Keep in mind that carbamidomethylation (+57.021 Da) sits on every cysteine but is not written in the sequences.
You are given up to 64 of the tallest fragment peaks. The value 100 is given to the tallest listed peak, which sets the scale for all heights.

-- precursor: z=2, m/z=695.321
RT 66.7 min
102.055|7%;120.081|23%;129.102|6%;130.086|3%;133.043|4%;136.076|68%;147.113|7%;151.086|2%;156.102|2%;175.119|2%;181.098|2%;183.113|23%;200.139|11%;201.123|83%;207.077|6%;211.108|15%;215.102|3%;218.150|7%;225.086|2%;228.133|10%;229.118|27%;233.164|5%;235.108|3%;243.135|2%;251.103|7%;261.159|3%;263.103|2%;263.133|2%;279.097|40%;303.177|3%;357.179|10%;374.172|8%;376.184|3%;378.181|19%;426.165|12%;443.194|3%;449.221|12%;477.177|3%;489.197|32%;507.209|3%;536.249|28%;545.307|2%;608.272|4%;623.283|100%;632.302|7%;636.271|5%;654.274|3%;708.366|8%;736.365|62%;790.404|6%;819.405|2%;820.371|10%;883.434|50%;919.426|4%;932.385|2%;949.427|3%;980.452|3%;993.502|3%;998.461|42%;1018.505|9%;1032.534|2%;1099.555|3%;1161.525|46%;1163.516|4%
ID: EVYDFLSSACAK
Match confidence: almost certain
Monoisotopic mass: 1388.6282 Da
Bond coverage: 10 of 11
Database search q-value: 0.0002
Measured neutral mass: 1388.627 Da
Ions assigned: a1 (102.055) | imm(F) (120.081) | y1-H2O (129.102) | y1-NH3 (130.086) | imm(C(cam)) (133.043) | imm(Y) (136.076) | y1 (147.113) | y2-H2O (200.139) | a2 (201.123) | b2-H2O (211.108) | y2 (218.150) | b2 (229.118) | internal FL-CO (233.164) | internal DF-CO (235.108) | internal YD-CO (251.103) | internal FL (261.159) | internal DF (263.103) | internal YD (279.097) | b3-H2O (374.172) | internal DFL (376.184) | y3 (378.181) | internal YDF (426.165) | y4 (449.221) | b4-H2O (489.197) | b4 (507.209) | y5 (536.249) | y6 (623.283) | b5-H2O (636.271) | b5 (654.274) | y7 (736.365) | y8 (883.434) | y9-H2O (980.452) | y9 (998.461) | y10 (1161.525)

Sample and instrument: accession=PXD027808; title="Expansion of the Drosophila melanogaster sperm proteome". Sample from Drosophila melanogaster. The proteins had been digested by trypsin. The mass spectrometer used for acquisition was Q Exactive.